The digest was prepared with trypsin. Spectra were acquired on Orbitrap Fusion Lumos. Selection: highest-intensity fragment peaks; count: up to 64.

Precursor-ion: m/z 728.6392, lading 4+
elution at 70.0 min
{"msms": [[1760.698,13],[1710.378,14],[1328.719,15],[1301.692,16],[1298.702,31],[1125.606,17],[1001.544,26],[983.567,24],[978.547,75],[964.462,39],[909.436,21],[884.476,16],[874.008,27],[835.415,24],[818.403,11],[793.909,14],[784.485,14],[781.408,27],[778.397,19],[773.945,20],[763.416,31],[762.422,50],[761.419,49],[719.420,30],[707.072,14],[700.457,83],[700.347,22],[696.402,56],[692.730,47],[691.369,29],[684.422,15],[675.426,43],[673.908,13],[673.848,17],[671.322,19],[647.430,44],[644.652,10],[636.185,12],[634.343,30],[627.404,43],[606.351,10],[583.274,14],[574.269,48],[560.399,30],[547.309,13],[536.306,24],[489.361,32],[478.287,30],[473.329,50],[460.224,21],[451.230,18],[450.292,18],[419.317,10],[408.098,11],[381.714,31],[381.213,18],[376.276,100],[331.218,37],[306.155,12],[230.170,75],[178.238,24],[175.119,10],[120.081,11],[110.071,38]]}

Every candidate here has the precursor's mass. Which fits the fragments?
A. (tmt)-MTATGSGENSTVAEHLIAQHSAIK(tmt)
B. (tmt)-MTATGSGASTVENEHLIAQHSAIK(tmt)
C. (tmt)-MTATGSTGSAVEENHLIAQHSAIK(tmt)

Answer: A

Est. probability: 99%
Ions assigned: y1 (376.276), tag ion (230.170), y4 (647.430), b8 (964.462), imm. H (110.071), y2 (489.361), y3 (560.399), b4 (634.343), b5 (691.369), y14++ (874.008), b7 (835.415), y12++ (773.945), b6 (778.397), int AEHL (451.230), y5 (784.485), y10++ (673.908), a4 (606.351)